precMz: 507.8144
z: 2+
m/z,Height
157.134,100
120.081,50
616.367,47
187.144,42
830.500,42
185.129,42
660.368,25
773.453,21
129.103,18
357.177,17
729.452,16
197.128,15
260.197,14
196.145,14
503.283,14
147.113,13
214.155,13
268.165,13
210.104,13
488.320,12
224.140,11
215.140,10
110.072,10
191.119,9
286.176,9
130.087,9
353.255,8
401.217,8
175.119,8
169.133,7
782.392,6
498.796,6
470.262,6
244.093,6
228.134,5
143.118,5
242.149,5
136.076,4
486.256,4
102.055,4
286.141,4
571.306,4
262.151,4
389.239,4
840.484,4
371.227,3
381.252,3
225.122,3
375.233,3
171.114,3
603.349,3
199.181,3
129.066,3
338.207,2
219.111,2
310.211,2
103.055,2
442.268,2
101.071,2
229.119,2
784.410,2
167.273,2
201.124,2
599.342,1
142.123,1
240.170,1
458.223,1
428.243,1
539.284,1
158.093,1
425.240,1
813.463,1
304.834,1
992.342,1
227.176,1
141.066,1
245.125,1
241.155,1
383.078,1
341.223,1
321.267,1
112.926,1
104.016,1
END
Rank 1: ALTILNELK
ID confidence: very high
Monoisotopic mass: 1013.6121 Da | Error: +2.1 ppm | Share of listed intensity explained: 60% | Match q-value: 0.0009 | Protein match: Putative adenine deaminase YerA (yerA, O34909) | Measured neutral mass: 1013.614 Da | Residues the ladder does not order: A1-L2
Annotation: 147.113 [y1+], 260.197 [y2+], 389.239 [y3+], 503.283 [y4+], 616.367 [y5+], 729.452 [y6+], 830.500 [y7+], 185.129 [b2+], 286.176 [b3+], 129.103 [y1-H2O+], 130.087 [y1-NH3+], 371.227 [y3-H2O+], 486.256 [y4-NH3+], 599.342 [y5-NH3+], 268.165 [b3-H2O+], 381.252 [b4-H2O+], 157.134 [a2+], 187.144 [int(LT-CO)], 197.128 [int(LT-H2O)], 199.181 [int(IL-CO)], 215.140 [int(LT)], 227.176 [int(IL)], 228.134 [int(LN)], 244.093 [int(NE)], 357.177 [int(LNE)], 442.268 [int(TILN)], 470.262 [int(ILNE)], 102.055 [imm E]

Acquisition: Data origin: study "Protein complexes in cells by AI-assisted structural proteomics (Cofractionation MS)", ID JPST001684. Organism: Bacillus subtilis subsp. subtilis str. 168. Proteins were digested with trypsin. Instrument = Q Exactive.